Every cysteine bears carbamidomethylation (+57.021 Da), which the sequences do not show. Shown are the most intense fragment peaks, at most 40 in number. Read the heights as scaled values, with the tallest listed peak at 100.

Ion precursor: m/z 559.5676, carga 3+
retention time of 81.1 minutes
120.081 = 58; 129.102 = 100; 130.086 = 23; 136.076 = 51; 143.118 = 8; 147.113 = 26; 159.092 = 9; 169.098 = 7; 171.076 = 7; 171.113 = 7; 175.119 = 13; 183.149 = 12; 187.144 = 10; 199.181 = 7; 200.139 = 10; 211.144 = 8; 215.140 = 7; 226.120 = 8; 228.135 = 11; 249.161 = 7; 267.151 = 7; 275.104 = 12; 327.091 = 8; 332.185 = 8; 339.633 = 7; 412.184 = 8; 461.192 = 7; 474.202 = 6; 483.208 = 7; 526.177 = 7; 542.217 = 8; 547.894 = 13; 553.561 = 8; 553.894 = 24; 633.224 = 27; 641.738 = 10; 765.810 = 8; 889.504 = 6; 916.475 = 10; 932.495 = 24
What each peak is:
  120.081 immonium F
  129.102 y1-H2O
  130.086 y1-NH3
  136.076 immonium Y
  147.113 y1
  553.561 precursor-H2O+++
  553.894 precursor-NH3+++
  765.810 y13-H2O++
Assignment: QSYFADGFNVDFTK, carrying a calcium ion in place of two protons (+37.947 Da) at an undetermined site - tentative, 40%; else another sequence or form - tentative, 60%
Precursor neutral mass: 1675.681 Da

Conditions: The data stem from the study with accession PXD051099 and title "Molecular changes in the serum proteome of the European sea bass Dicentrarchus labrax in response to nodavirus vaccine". The origin of the sample is Dicentrarchus labrax. Recorded for this sample: material: blood serum. Cleavage enzyme: trypsin. Spectra were acquired on Orbitrap Exploris 480.